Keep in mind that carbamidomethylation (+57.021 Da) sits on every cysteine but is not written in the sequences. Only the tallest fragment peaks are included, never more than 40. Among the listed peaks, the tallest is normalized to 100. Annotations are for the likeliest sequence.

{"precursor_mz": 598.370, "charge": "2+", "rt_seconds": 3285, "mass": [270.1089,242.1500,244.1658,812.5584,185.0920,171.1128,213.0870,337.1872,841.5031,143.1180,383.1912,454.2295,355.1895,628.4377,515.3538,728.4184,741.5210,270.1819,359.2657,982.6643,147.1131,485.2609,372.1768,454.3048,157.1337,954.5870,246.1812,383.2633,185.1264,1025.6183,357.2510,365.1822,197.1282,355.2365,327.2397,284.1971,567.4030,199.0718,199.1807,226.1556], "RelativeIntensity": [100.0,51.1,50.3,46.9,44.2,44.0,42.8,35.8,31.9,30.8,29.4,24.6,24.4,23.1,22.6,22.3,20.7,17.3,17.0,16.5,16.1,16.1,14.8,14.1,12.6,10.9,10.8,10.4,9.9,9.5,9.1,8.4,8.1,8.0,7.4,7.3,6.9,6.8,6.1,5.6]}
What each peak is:
y1 +K	147.1131
y2 +P	244.1658
y3 +L	357.2510
y6 +EEL	728.4184
y7 +L	841.5031
y8 +L	954.5870
y9 +A	1025.6183
b2 +GL	171.1128
b3 +A	242.1500
b4 +L	355.2365
y2-H2O	226.1556
a2	143.1180
a4	327.2397
internal LEE	372.1768
internal LLEE	485.2609
Likeliest peptide: GLALLEELLPK
Estimated confidence: high, 99%
Molecular formula: C56H98N12O16
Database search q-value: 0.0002
Species: Bos taurus

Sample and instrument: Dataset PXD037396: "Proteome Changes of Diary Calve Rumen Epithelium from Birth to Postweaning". Origin (species): Bos taurus. Recorded for this sample: strain: Holstein; material: rumen epithelium. The protease used was trypsin. MS2 spectra: HCD, acquired on Q Exactive HF.